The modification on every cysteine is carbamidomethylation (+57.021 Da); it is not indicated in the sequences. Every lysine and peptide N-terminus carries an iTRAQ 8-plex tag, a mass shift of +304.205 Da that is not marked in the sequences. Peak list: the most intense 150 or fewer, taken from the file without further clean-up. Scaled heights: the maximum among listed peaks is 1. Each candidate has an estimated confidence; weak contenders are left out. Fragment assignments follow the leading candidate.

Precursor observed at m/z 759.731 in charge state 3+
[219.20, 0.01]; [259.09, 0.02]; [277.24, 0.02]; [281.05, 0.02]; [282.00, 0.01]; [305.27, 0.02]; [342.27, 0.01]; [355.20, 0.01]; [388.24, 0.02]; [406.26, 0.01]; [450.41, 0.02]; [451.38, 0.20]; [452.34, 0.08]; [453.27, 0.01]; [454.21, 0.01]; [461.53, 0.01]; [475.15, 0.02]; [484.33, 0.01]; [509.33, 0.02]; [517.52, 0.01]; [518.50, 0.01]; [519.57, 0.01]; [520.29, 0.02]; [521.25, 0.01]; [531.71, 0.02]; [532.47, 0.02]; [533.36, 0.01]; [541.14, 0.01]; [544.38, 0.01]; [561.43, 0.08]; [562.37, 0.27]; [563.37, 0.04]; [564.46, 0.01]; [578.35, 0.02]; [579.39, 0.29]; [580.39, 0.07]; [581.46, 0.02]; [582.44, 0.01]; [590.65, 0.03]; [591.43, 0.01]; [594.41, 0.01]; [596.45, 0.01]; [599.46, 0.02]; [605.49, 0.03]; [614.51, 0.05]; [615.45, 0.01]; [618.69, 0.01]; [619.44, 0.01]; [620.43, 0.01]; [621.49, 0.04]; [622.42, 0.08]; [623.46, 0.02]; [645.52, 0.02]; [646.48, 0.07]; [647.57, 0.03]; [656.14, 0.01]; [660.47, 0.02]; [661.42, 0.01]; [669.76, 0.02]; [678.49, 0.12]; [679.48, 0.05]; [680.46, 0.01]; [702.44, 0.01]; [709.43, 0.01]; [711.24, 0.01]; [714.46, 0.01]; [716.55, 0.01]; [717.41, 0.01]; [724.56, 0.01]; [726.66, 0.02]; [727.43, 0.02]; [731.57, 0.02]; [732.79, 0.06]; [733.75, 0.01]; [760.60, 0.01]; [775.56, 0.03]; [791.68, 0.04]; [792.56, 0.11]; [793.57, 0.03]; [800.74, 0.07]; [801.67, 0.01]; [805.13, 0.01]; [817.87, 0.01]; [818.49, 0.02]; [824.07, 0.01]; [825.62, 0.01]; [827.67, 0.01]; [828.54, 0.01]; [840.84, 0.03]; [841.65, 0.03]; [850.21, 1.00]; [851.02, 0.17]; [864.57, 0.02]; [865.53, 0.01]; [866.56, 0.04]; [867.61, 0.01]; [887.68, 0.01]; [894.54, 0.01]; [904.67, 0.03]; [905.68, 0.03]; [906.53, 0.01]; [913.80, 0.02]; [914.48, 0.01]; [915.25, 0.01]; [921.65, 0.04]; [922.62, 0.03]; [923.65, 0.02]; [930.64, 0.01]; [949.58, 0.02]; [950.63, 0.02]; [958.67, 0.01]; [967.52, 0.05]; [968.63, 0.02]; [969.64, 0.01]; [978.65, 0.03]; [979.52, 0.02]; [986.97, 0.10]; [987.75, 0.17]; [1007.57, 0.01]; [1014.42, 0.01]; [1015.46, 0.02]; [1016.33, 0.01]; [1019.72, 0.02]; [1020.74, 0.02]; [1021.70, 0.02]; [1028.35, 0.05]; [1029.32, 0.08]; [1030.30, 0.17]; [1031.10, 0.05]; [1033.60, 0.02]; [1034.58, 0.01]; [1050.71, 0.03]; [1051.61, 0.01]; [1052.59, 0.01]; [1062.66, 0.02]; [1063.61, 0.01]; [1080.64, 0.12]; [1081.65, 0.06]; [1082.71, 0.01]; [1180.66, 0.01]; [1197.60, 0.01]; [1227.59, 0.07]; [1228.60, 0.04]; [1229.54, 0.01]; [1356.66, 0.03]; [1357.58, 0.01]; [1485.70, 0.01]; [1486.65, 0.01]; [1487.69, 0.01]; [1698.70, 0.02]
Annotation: y1+ = 451.38 | y2-H2O+ = 561.43 | y2-NH3+ = 562.37 | y2-NH3+ iso1 = 563.37 | y2+ = 579.39 | y2+ iso1 = 580.39 | b8++ = 614.51 | b3+ = 622.42 | b3+ iso1 = 623.46 | y3+ = 678.49 | y3+ iso1 = 679.48 | y4-NH3+ = 775.56 | y4+ = 792.56 | y4+ iso1 = 793.57 | b12++ = 850.21 | b5+ = 866.56 | b5+ iso1 = 867.61 | y5+ = 921.65 | y5+ iso1 = 922.62 | b6-H2O+ = 949.58 | b6-H2O+ iso1 = 950.63 | b6+ = 967.52 | b6+ iso1 = 968.63 | y6-NH3+ = 1033.60 | y6-NH3+ iso1 = 1034.58 | y6+ = 1050.71 | y6+ iso1 = 1051.61 | b7+ = 1080.64 | b7+ iso1 = 1081.65 | b8+ = 1227.59 | b8+ iso1 = 1228.60 | b9+ = 1356.66 | b9+ iso1 = 1357.58
Putative peptide: FGIEDTLM[Oxidation]EENVQK, 0.99
Molecular formula: C85[13C]14H161N23[15N]2O33S
Calculated mass: 2276.1820 Da
Share of listed intensity explained: 53%
Backbone bonds with an ion: 10 of 13
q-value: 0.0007
Measured neutral mass: 2276.171 Da

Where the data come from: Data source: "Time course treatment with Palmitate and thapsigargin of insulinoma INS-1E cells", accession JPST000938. organism=Rattus rattus. The sample: material: INS-1E insulinoma cells; strain: INS-1E. The protease here was trypsin. The measurements used LTQ Orbitrap Velos as the mass spectrometer and CID for fragmentation. Expect fragment mass errors of up to 0.5 m/z.